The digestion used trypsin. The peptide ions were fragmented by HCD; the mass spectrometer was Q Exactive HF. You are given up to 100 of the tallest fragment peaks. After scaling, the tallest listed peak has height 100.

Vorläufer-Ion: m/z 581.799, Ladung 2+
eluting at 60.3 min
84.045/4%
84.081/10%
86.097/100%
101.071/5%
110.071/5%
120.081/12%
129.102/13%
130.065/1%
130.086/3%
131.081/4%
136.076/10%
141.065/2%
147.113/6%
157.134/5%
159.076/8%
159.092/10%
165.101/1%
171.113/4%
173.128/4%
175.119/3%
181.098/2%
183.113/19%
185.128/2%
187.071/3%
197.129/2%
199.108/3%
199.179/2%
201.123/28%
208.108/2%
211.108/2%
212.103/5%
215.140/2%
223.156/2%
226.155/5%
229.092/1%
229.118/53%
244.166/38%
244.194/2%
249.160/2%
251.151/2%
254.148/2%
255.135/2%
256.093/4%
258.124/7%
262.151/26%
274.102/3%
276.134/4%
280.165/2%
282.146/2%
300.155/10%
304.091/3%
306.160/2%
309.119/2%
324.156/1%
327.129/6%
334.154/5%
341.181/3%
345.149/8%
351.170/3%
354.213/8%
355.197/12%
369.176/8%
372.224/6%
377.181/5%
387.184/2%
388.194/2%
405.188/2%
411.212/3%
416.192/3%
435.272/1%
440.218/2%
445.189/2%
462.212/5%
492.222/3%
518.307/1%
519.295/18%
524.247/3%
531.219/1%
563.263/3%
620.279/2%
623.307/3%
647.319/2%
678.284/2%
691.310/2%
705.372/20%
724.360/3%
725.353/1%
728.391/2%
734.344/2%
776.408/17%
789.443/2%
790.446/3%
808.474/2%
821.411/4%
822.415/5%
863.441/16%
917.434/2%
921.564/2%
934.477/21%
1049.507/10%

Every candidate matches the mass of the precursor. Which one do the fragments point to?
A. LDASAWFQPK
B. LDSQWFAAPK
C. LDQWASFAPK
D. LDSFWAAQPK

A = LDASAWFQPK. Looking at matched b and y ions, we get 12 for A, 5 for B, 5 for C and 6 for D.

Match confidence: 99%
Peak annotations: 84.045 (Q-NH3 immonium), 84.081 (K-NH3 immonium), 86.097 (L/I immonium), 101.071 (Q immonium), 120.081 (F immonium), 129.102 (y1-H2O), 130.086 (y1-NH3), 131.081 (internal AS-CO), 141.065 (internal AS-H2O), 147.113 (y1), 159.076 (internal AS), 159.092 (W immonium), 187.071 (internal DA), 201.123 (a2), 211.108 (b2-H2O), 226.155 (y2-H2O), 229.118 (b2), 244.166 (y2), 256.093 (internal DAS-H2O), 258.124 (internal AW), 274.102 (internal DAS), 276.134 (internal FQ), 282.146 (b3-H2O), 300.155 (b3), 306.160 (internal WF-CO), 334.154 (internal WF), 354.213 (y3-H2O), 355.197 (y3-NH3), 369.176 (b4-H2O), 372.224 (y3), 387.184 (b4), 416.192 (internal ASAW), 440.218 (b5-H2O), 462.212 (internal WFQ), 492.222 (internal SAWF), 519.295 (y4), 705.372 (y5), 776.408 (y6), 863.441 (y7), 934.477 (y8), 1049.507 (y9)